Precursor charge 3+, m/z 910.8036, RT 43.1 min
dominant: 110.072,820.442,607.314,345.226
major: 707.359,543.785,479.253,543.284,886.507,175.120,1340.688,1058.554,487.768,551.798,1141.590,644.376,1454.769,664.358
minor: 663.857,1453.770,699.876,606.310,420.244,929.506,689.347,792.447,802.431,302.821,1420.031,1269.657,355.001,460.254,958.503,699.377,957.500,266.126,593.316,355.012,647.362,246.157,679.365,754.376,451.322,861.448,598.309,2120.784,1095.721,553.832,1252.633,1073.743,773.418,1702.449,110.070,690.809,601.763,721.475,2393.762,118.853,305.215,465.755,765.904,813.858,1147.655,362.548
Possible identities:
- [TMTpro]-DGETIHQQLAQM[Oxidation]GDLEAIDVAR - high, 99%
Modifications: a TMTpro tag on the N-terminus and oxidation on M12
Explained intensity: 78%
Protein: ADP-ribosylhydrolase ARH1 (Adprh, P54923)
Position in protein: 34-55
Measured neutral mass: 2729.389 Da
Order not fixed by the main ion series: G2-E3, Q11-M12, G13-D14, A17-I18
Fragment annotation: 110.072: immonium H, 175.120: y1, 246.157: y2, 266.126: int(HQ), 305.215: intact tag, 345.226: y3, 420.244: b1, 460.254: y4, 479.253: b6^2+, 543.284: b7^2+, 543.785: b7^2+ 13C, 598.309: b8-H2O^2+, 606.310: b3, 607.314: b8^2+, 644.376: y6, 663.857: b9^2+, 664.358: b9^2+ 13C, 679.365: a4, 689.347: b4-H2O, 699.377: b10^2+, 707.359: b4, 773.418: y7, 792.447: a5, 802.431: b5-H2O, 820.442: b5, 886.507: y8, 929.506: a6, 957.500: b6, 958.503: b6 13C, 1058.554: y10, 1141.590: y11-CH4SO, 1269.657: y12-CH4SO, 1340.688: y13-CH4SO, 1453.770: y14-CH4SO, 1454.769: y14-CH4SO 13C

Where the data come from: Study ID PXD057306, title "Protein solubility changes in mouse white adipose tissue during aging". Species: Mus musculus. Proteolysis: trypsin. Instrument: Q Exactive HF; fragmentation: HCD.